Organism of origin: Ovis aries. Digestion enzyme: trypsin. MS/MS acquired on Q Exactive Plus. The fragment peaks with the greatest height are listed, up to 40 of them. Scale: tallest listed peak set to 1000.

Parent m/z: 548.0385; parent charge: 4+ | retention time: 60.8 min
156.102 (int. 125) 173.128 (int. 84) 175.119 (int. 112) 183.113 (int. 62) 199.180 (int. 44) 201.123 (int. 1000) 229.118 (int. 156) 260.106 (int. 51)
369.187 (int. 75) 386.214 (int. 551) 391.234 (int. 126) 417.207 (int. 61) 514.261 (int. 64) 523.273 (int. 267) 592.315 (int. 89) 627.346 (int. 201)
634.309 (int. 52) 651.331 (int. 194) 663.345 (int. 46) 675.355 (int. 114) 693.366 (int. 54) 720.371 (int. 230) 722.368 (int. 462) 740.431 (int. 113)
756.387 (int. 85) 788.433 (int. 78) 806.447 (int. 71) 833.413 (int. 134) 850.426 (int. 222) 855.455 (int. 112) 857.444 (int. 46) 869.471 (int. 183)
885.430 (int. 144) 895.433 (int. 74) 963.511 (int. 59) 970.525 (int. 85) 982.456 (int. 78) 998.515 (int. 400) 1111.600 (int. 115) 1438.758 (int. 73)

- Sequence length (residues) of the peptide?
  18 residues.

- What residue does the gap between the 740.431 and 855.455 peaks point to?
  That is a gap of 115.024, so it matches aspartate (D) (residue mass 115.027).

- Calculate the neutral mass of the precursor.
  By the relation M = (m/z − 1.00728) × 4, M is 2188.125 Da.

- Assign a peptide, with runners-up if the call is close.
    DIILREDLEELQAQHPNR	near certain

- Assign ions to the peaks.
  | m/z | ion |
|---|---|
| 175.119 | y1 |
| 201.123 | a2 |
| 229.118 | b2 |
| 369.187 | y3-17 |
| 386.214 | y3 |
| 417.207 | y7-17^2+ |
| 514.261 | internal LRED |
| 523.273 | y4 |
| 634.309 | y5-17 |
| 651.331 | y5 |
| 722.368 | y6 |
| 740.431 | b6 |
| 850.426 | y7 |
| 855.455 | b7 |
| 963.511 | y8 |

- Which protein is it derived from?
  NADH-cytochrome b5 reductase (JEQ12_004036, A0A835ZX95), residues 219 to 236.